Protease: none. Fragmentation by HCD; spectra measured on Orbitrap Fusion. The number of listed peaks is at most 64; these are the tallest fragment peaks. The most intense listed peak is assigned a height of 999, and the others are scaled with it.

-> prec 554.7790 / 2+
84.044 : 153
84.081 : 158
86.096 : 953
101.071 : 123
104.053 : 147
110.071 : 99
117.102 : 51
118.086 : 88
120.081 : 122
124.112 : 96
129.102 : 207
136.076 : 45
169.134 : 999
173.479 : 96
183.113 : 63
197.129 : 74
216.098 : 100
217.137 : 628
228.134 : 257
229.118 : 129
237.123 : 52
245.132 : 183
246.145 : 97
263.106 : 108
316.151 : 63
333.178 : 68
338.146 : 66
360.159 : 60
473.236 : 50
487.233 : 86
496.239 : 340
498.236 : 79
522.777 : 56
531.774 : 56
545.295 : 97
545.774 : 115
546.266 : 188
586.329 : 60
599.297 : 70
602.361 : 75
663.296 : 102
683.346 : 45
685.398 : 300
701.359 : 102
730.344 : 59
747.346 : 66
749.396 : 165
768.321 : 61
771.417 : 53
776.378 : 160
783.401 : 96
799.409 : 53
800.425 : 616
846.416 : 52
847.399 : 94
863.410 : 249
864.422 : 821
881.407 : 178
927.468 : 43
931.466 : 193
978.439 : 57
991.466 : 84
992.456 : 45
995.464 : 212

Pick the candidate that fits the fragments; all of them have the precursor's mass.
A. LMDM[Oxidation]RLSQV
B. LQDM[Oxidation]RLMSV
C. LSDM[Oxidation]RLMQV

A, LMDM[Oxidation]RLSQV. Matched b and y fragment ions: 15 for A, 5 for B and 8 for C.

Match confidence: very strong, 99%
Labelled peaks: 86.096 imm. L/I | 864.422 y7 | 217.137 a2 | 800.425 y7-CH4SO | 496.239 b8^2 | 685.398 y6-CH4SO | 228.134 y2-H2O | 863.410 b7 | 995.464 y8 | 931.466 y8-CH4SO | 546.266 parent-NH3^2 | 245.132 b2 | 749.396 y6 | 776.378 b6 | 84.044 imm. Q-NH3 | 104.053 imm. M | 229.118 y2-NH3 | 101.071 imm. Q | 545.774 parent-H2O^2 | 663.296 b5 | 216.098 int SQ | 246.145 y2 | 847.399 y7-NH3 | 118.086 y1 | 487.233 b8-H2O^2 | 991.466 b8 | 498.236 y8^2 | 602.361 y5 | 599.297 b5-CH4SO | 333.178 y3 | 316.151 y3-NH3 | 360.159 b3 | 978.439 y8-NH3 | 522.777 parent-CH4SO^2 | 799.409 b7-CH4SO | 846.416 y7-H2O | 927.468 b8-CH4SO